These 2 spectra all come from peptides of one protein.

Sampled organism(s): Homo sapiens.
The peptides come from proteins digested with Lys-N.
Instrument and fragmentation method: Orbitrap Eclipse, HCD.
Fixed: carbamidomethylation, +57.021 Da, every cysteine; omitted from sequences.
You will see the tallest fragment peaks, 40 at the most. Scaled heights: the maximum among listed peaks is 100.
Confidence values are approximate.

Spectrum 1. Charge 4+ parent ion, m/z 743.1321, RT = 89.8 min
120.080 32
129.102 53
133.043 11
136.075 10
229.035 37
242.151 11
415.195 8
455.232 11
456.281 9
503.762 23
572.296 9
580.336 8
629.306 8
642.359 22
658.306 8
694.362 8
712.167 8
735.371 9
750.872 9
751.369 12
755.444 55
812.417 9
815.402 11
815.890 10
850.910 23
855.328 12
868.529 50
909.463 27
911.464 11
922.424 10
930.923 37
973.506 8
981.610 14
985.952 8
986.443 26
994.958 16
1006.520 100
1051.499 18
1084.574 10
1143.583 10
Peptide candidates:
  KLVDWIILQCAEDIEHPPPGRAHFQ, 99%
Peak identities: immonium F = 120.080; immonium C(cam) = 133.043; LQ internal = 242.151; DWI internal = 415.195; y8(2+) = 455.232; b4 = 456.281; y9(2+) = 503.762; y10(2+) = 572.296; b5 = 642.359; y13(2+) = 750.872; y13(2+) 13C = 751.369; b6 = 755.444; y7 = 812.417; y14(2+) = 815.402; y15(2+) = 850.910; b7 = 868.529; y8 = 909.463; y16-NH3(2+) = 922.424; y16(2+) = 930.923; b16-H2O(2+) = 973.506; b8 = 981.610; y17-H2O(2+) = 985.952; y17-NH3(2+) = 986.443; y17(2+) = 994.958; y9 = 1006.520; y18(2+) = 1051.499; y10 = 1143.583

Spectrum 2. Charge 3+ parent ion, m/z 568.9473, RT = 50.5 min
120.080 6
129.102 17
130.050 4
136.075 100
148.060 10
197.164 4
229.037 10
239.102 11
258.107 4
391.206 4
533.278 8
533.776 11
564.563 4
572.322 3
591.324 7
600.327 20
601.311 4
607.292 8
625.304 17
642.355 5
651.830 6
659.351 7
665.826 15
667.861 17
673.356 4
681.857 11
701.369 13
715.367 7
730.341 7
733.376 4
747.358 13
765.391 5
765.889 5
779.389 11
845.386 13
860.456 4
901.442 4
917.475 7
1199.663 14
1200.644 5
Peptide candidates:
  [+42.0106]-ANRGPSYGLSREVQE, 99%
Peak identities: y1-H2O = 130.050; immonium Y = 136.075; y1 = 148.060; y2-H2O = 258.107; b11(2+) = 601.311; b6-H2O = 607.292; b6 = 625.304; b12(2+) = 665.826; b13(2+) = 715.367; y6-NH3 = 730.341; y6 = 747.358; b14(2+) = 779.389; b8 = 845.386; y7 = 860.456; y8 = 917.475

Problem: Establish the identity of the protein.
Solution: Transgelin-3 (TAGLN3, Q9UI15).

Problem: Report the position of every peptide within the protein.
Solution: ANRGPSYGLSREVQE (2-16), KLVDWIILQCAEDIEHPPPGRAHFQ (29-53).

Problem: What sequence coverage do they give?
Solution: They cover 20% of the protein, 40 of its 199 residues.